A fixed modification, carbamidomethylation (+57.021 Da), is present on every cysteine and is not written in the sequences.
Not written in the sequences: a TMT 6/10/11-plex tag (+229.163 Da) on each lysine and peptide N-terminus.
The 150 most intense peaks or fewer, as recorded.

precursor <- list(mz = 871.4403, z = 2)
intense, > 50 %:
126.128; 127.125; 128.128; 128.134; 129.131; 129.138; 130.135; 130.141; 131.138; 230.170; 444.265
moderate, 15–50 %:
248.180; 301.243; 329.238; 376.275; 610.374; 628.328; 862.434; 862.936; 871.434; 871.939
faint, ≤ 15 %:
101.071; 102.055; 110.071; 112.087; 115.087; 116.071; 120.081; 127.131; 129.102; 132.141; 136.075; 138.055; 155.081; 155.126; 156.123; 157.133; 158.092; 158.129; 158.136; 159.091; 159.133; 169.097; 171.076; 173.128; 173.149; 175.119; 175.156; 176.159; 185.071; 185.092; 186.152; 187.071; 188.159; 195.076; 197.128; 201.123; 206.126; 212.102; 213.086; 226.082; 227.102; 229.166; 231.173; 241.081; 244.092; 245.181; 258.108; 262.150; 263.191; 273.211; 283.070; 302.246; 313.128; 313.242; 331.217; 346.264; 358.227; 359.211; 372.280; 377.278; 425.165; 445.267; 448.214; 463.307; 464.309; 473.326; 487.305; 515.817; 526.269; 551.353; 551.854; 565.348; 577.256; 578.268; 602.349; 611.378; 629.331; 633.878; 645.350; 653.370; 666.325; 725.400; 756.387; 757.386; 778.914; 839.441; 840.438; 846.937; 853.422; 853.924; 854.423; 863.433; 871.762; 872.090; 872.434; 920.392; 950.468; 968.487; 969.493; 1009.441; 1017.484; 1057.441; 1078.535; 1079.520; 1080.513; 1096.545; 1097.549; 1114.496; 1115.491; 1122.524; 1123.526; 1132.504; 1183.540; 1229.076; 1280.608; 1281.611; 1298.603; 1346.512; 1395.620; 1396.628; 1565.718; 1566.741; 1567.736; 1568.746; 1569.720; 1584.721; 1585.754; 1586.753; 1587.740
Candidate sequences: {"VDW(+15.99)QENDFSK": "90%"}
Calculated mass: 1740.8725 Da
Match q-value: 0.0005
Source protein: Acetyl-CoA carboxylase 1 (Acaca, Q5SWU9)
Residues: 266-275
Taxon: Mus musculus
Order not shown by the fragments: none
Peak labels:
| m/z | ion |
|---|---|
| 101.071 | Q immonium |
| 102.055 | E immonium |
| 120.081 | F immonium |
| 126.128 | reporter |
| 127.125 | reporter |
| 127.131 | reporter |
| 128.128 | reporter |
| 128.134 | reporter |
| 129.131 | reporter |
| 129.138 | reporter |
| 130.135 | reporter |
| 130.141 | reporter |
| 131.138 | reporter |
| 132.141 | reporter M+1 |
| 159.091 | W immonium |
| 226.082 | int EN-18 |
| 230.170 | intact tag |
| 231.173 | intact tag M+1 |
| 244.092 | int EN |
| 258.108 | int QE |
| 301.243 | a1 |
| 302.246 | a1 M+1 |
| 329.238 | b1 |
| 376.275 | y1 |
| 377.278 | y1 M+1 |
| 444.265 | b2 |
| 445.267 | b2 M+1 |
| 463.307 | y2 |
| 464.309 | y2 M+1 |
| 610.374 | y3 |
| 611.378 | y3 M+1 |
| 628.328 | b3-18 |
| 629.331 | b3-18 M+1 |
| 725.400 | y4 |
| 756.387 | b4-18 |
| 757.386 | b4-18 M+1 |
| 839.441 | y5 |
| 840.438 | y5 M+1 |
| 862.434 | precursor-18^2 |
| 862.936 | precursor-18^2 M+1 |
| 863.433 | precursor-18^2 M+2 |
| 950.468 | y6-18 |
| 968.487 | y6 |
| 969.493 | y6 M+1 |
| 1017.484 | b6 |
| 1078.535 | y7-18 |
| 1079.520 | y7-17 |
| 1096.545 | y7 |
| 1097.549 | y7 M+1 |
| 1114.496 | b7-18 |
| 1115.491 | b7-18 M+1 |
| 1132.504 | b7 |
| 1280.608 | y8-18 |
| 1281.611 | y8-18 M+1 |
| 1396.628 | y9-17 |

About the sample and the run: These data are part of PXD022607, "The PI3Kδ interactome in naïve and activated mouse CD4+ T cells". The sample was taken from Mus musculus. Affinity purification of biotin-tagged PI3K p110δ from primary mouse CD4+ T cells, compared with control purifications from BirA-only mice, identifies the p110δ interactome. Purifications from unstimulated and TCR-stimulated cells were compared, and the interactome of naïve CD4+ T cells was compared with that of IL-2-expanded T cell blasts. Three independent experiments were TMT10plex-labelled and pooled. Recorded for this sample: material: CD4+ T cell blasts; extract: streptavidin affinity purification; mixed: p110δ-AviTag vs control pull-down, unstimulated vs TCR-stimulated. Enzyme used for proteolysis: trypsin. The instrument was Q Exactive Plus, and the fragmentation method was HCD.